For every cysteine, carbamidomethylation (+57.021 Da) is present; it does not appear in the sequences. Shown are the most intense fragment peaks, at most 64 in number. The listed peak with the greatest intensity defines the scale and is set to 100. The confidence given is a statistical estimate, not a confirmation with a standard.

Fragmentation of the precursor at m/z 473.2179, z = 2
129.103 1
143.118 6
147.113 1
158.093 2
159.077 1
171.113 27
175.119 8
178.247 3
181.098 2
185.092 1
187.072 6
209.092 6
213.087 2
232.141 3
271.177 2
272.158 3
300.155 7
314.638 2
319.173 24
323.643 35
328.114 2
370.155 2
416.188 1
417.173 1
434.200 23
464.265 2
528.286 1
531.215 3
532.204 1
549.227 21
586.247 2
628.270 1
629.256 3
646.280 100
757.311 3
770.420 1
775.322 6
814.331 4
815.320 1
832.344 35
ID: LGEPDDSGR - very strong
Modifications: none; Explained intensity: 95%; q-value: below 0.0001; Observed mass: 944.421 Da; Order not fixed by the main ion series: none
Fragment assignments:
175.119: y1
232.141: y2
319.173: y3
434.200: y4
549.227: y5
646.280: y6
323.643: y6²⁺
775.322: y7
832.344: y8
171.113: b2
300.155: b3
158.093: y1-NH3
416.188: y4-H2O
417.173: y4-NH3
209.092: y4-NH3²⁺
531.215: y5-H2O
532.204: y5-NH3
628.270: y6-H2O
629.256: y6-NH3
314.638: y6-H2O²⁺
757.311: y7-H2O
814.331: y8-H2O
815.320: y8-NH3
143.118: a2
272.158: a3
159.077: int. GE-CO
185.092: int. PD-CO
187.072: int. GE
213.087: int. PD
328.114: int. PDD

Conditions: This sample is of Moorella thermoacetica ATCC 39073 origin. The digestion used trypsin. How were the spectra acquired? On Orbitrap Fusion Lumos, using HCD.